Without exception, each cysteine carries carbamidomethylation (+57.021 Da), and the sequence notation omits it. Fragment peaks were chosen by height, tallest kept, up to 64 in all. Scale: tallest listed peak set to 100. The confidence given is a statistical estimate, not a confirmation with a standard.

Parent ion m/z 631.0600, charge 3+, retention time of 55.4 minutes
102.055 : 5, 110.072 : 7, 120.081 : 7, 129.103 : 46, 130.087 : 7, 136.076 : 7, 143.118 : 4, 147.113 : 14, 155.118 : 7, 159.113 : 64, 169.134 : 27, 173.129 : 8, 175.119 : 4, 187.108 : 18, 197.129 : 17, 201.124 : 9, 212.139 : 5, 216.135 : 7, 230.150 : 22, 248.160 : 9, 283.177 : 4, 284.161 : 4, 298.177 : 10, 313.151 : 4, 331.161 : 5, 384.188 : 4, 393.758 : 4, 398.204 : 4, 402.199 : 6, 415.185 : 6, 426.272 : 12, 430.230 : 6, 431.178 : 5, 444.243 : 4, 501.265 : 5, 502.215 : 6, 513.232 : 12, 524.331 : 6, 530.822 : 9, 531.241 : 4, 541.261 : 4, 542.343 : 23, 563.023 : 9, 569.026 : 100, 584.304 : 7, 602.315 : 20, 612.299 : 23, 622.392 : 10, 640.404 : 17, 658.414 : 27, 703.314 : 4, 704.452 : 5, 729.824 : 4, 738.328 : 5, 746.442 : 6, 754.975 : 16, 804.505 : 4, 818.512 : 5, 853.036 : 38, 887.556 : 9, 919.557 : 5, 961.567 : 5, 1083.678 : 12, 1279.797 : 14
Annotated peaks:
147.11 → y1 +K
248.16 → y2 +T
658.41 → y6
393.76 → y7²⁺ +K
887.56 → y8 +T
1083.68 → y10 +PV
542.34 → y10²⁺
1279.80 → y12 +PV
640.40 → y12²⁺
704.45 → y13²⁺ +K
754.98 → y14²⁺ +T
804.51 → y15²⁺ +V
853.04 → y16²⁺ +P
569.03 → y16³⁺
187.11 → b2 +SV
284.16 → b3 +P
129.10 → y1-H2O
130.09 → y1-NH3
230.15 → y2-H2O
298.18 → b6-NH3²⁺
159.11 → a2
169.13 → VP-CO internal
173.13 → VT-CO internal
197.13 → VP internal
201.12 → VT internal
426.27 → PVTK internal
622.39 → PVTKPV internal
Candidates:
1. SVPVTKPVPVTKPITVTK (prob. 0.99)
Elemental formula: C88H155N21O24
Precursor mass error: +1.5 ppm
Explained intensity: 70%
Bonds covered: 11 of 17
Protein's organism: Homo sapiens

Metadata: Sampled organism(s): Homo sapiens. Experimental condition: strain: K562; material: nuclear fraction; extract: total protein; method: nanoLC-MS/MS Q Exactive Plus, data-dependent. Digestion protease: trypsin. The experiment used HCD for fragmentation.